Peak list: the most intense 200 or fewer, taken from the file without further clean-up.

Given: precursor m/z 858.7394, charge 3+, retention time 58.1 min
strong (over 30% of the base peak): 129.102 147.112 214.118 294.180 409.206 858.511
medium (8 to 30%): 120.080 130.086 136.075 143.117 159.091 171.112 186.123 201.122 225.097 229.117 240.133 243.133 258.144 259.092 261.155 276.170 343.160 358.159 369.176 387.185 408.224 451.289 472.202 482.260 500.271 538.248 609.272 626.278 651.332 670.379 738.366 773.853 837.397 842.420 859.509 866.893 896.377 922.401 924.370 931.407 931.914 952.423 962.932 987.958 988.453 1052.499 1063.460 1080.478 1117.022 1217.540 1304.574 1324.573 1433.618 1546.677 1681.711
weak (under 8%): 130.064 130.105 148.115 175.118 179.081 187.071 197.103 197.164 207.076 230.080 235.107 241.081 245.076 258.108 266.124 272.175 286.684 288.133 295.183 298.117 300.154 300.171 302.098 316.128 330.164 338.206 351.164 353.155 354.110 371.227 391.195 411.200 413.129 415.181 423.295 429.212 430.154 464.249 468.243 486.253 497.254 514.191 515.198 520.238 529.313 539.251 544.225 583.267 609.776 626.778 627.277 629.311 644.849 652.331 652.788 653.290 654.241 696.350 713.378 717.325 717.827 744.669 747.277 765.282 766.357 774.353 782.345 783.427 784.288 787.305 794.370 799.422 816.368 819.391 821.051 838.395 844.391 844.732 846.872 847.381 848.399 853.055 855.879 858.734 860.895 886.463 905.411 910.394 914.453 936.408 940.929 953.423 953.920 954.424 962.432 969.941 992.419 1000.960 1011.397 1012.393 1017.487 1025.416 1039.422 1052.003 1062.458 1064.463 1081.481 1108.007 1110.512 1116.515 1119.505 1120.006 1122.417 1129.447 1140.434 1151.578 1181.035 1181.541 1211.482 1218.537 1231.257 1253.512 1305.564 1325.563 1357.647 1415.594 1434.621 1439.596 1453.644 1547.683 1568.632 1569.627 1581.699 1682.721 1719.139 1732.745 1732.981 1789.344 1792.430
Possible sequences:
#1 (carb)-AVEEKIEWLESHQDADIEDFK, almost certain
Formula: C113H168N28O41
Error: +1.6 ppm
Intensity explained: 64%
Source protein: Endoplasmic reticulum chaperone BiP (HSPA5, P11021)
Species: Homo sapiens
Precursor neutral mass: 2573.196 Da
Stretches of unproven order: A1-V2
Identified fragments: 120.080 [F immonium], 129.102 [y1-H2O], 130.086 [y1-NH3], 130.105 [y1-H2O 13C], 147.112 [y1], 148.115 [y1 13C], 159.091 [W immonium], 186.123 [a2], 187.071 [internal DA], 197.103 [internal SH-CO], 201.122 [internal VE-CO], 214.118 [b2], 225.097 [internal SH], 229.117 [internal VE], 240.133 [internal EK-H2O], 241.081 [internal EE-H2O], 243.133 [internal IE], 245.076 [internal ED], 258.144 [internal EK], 259.092 [internal EE], 266.124 [internal HQ], 272.175 [internal WL-CO], 276.170 [y2-H2O], 288.133 [internal EW-CO], 294.180 [y2], 295.183 [y2 13C], 298.117 [internal EW-H2O], 300.154 [internal ADI], 300.171 [internal WL], 302.098 [internal DAD], 316.128 [internal EW], 330.164 [internal LES], 343.160 [b3], 353.155 [internal SHQ], 358.159 [internal VEE], 369.176 [internal EEK-H2O], 371.227 [internal EKI], 387.185 [internal EEK], 391.195 [y3-H2O], 409.206 [y3], 411.200 [internal IEW-H2O], 415.181 [internal DADI], 429.212 [internal IEW], 430.154 [internal QDAD], 472.202 [b4], 486.253 [internal VEEK], 500.271 [internal EEKI], 520.238 [y4-H2O], 538.248 [y4], 539.251 [y4 13C], 583.267 [b5-NH3], 609.272 [y10++], 609.776 [y10++ 13C], 651.332 [y5], 652.331 [y5 13C], 652.788 [y11++], 653.290 [y11++ 13C], 696.350 [b6-NH3], 713.378 [b6], 766.357 [y6], 773.853 [y13++], 774.353 [y13++ 13C], 819.391 [y7-H2O], 837.397 [y7], 838.395 [y7 13C], 842.420 [b7], 853.055 [precursor-NH3+++], 858.734 [precursor+++], 860.895 [b14-NH3++], 866.893 [y14++], 922.401 [y15-H2O++], 931.407 [y15++], 931.914 [y15++ 13C], 952.423 [y8], 953.423 [y8 13C], 954.424 [y8 13C2], 962.432 [b16++], 962.932 [b16++ 13C], 987.958 [y16++], 988.453 [y16++ 13C], 1052.003 [y17++], 1062.458 [y9-H2O], 1063.460 [y9-NH3], 1064.463 [y9-NH3 13C], 1080.478 [y9], 1081.481 [y9 13C], 1108.007 [y18-NH3++], 1116.515 [y18++], 1117.022 [y18++ 13C], 1181.035 [y19++], 1181.541 [y19++ 13C], 1217.540 [y10], 1218.537 [y10 13C], 1304.574 [y11], 1357.647 [b11], 1415.594 [y12-H2O], 1433.618 [y12], 1434.621 [y12 13C]

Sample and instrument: The material is from Homo sapiens. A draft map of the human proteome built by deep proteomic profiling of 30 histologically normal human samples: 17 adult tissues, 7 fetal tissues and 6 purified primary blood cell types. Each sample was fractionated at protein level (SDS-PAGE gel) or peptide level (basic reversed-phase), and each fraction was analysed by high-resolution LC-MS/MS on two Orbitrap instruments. The sample: clinical group: histologically normal; time: fetal; material: testis; extract: basic reversed-phase peptide fractionation; method: basic reversed-phase fractionation, LTQ Orbitrap Elite; fraction: 28. Digestion was done with trypsin. The experiment used HCD for fragmentation.